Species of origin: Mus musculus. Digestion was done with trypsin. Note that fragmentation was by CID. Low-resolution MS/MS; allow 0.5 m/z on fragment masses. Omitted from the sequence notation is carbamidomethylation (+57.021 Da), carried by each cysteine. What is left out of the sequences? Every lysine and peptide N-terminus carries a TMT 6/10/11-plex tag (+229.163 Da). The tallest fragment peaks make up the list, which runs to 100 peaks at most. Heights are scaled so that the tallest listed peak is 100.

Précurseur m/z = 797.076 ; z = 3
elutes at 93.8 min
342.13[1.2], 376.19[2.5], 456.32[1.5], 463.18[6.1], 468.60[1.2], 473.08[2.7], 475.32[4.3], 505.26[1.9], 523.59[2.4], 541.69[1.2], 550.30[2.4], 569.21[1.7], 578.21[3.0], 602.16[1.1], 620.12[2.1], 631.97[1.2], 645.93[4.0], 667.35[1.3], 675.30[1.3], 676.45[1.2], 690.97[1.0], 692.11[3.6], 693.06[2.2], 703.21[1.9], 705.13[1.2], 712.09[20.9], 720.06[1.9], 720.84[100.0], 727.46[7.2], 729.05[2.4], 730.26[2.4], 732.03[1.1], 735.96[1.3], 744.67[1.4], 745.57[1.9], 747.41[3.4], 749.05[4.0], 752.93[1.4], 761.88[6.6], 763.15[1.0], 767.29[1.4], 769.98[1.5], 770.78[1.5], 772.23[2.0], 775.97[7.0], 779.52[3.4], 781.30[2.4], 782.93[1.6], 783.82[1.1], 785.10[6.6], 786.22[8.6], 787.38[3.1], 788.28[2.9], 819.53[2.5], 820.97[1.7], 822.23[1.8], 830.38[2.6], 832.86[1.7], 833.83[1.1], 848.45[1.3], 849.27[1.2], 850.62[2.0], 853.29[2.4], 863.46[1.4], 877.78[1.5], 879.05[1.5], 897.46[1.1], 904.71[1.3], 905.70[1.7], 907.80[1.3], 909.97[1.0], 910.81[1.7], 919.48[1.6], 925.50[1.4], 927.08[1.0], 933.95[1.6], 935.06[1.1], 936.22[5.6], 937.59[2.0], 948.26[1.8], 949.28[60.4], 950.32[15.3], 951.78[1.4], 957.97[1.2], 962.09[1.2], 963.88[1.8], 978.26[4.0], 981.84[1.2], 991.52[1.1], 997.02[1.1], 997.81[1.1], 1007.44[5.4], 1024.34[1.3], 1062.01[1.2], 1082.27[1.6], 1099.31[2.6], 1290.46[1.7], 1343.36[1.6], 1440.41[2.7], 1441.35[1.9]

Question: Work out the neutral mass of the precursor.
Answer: That works out to 2388.206 Da: (m/z − 1.00728) × 3.

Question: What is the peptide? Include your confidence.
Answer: ILLCGYPPFYDENDSK, very strong

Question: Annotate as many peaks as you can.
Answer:
720.84: y10^2+
949.28: b6
712.09: y10-NH3^2+ or y10-H2O^2+
950.32: b6 13C
786.22: b5
463.18: y2
936.22: y6
1007.44: b15^2+
692.11: y4
787.38: b5 13C
578.21: y3
1440.41: y10
1099.31: y7
376.19: y1
1441.35: y10 13C

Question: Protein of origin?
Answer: Calcium/calmodulin-dependent protein kinase type 1D (Camk1d, Q8BW96), residues 213 to 228.

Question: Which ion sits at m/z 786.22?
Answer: m/z 786.22 corresponds to b5, i.e. the first 5 residues (ILLCG), charge 1+.

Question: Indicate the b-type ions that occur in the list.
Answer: b5, b6 and b15.

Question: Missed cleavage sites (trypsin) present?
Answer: None.